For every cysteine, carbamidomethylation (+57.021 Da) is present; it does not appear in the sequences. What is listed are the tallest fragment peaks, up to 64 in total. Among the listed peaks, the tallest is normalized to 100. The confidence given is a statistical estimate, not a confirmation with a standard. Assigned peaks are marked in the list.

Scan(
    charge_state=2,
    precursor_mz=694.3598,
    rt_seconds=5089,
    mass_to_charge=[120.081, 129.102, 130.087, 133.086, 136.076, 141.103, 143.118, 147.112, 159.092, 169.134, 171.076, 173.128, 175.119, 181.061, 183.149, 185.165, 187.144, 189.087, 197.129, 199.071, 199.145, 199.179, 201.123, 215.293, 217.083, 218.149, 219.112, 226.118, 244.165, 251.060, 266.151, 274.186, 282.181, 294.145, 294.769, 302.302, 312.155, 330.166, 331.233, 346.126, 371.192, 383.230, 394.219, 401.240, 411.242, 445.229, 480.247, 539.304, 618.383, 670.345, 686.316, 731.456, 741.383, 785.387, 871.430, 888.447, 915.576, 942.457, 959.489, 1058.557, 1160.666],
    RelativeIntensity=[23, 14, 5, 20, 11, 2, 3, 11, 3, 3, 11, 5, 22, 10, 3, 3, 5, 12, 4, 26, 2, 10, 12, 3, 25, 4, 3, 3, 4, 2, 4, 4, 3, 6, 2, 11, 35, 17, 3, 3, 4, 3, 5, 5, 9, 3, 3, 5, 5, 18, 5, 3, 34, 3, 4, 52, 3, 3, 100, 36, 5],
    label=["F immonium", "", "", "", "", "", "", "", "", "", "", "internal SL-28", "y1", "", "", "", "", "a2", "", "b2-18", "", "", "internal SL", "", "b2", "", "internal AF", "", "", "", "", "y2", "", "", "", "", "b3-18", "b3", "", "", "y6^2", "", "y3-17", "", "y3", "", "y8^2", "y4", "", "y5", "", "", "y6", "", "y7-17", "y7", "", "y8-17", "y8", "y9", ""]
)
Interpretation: ESLVAFAMQHVR (99%)
Calculated mass: 1386.7078 Da | Precursor error: -2.0 ppm | Bond coverage: 10 of 11 | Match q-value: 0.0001 | From protein: DnaJ homolog subfamily C member 10 (Dnajc10, Q9DC23) | Position in protein: 223-234 | Species: Mus musculus | Precursor neutral mass: 1386.705 Da

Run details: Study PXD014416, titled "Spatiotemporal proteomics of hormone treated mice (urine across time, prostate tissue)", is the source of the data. Biological source: Mus musculus. The sample: material: prostate; treatment: untreated; time: 8 weeks. The protein sample was treated with trypsin for digestion. The spectra come from Q Exactive, and fragmentation was by HCD.